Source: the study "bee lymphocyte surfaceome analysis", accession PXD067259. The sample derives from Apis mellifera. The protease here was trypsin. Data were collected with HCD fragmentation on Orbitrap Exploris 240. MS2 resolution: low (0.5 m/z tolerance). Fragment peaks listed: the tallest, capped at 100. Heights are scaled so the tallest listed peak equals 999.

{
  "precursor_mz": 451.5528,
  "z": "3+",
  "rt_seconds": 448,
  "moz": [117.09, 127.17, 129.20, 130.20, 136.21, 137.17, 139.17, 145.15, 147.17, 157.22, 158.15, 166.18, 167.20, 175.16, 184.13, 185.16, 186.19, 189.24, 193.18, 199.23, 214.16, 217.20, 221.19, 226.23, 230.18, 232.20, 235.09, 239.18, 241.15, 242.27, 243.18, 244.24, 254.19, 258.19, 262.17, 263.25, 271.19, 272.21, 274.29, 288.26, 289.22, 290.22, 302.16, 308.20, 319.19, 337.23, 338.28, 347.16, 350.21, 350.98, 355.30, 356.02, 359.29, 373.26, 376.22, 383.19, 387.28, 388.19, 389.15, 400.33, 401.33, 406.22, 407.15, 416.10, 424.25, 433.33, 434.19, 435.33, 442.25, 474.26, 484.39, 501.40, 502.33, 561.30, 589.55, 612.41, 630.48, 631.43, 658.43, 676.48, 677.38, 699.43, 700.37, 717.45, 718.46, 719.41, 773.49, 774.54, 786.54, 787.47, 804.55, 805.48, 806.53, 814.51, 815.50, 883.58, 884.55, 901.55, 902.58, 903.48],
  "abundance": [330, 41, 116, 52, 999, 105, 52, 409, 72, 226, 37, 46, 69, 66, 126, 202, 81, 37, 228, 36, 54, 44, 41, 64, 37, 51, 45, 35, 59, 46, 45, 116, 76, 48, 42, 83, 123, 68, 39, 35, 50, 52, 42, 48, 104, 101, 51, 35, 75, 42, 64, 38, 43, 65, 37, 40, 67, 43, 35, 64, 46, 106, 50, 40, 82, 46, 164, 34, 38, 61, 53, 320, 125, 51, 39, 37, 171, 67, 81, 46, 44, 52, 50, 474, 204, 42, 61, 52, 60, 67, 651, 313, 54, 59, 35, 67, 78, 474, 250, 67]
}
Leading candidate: SGSGYPSSETRPK [99%]
Elemental formula: C56H89N17O22; Bond coverage: 11 of 12; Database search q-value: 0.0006; Species: Apis mellifera; Neutral mass: 1351.637 Da; Specificity: one end was not made by the enzyme; Stretches of unproven order: S1-G2
Marked peaks: 147.17 [y1 +K]; 244.24 [y2 +P]; 400.33 [y3 +R]; 501.40 [y4 +T]; 630.48 [y5 +E]; 717.45 [y6 +S]; 359.29 [y6(2+)]; 804.55 [y7 +S]; 901.55 [y8 +P]; 145.15 [b2 +SG]; 232.20 [b3 +S]; 289.22 [b4 +G]; 129.20 [y1-H2O]; 612.41 [y5-H2O]; 127.17 [b2-H2O]; 214.16 [b3-H2O]; 271.19 [b4-H2O]; 434.19 [b5-H2O]; 117.09 [a2]; 424.25 [a5]; 136.21 [imm Y]; 435.33 [b5-H2O isotope]; 502.33 [y4 isotope]; 631.43 [y5 isotope]; 718.46 [y6 isotope]; 805.48 [y7 isotope]; 902.58 [y8 isotope]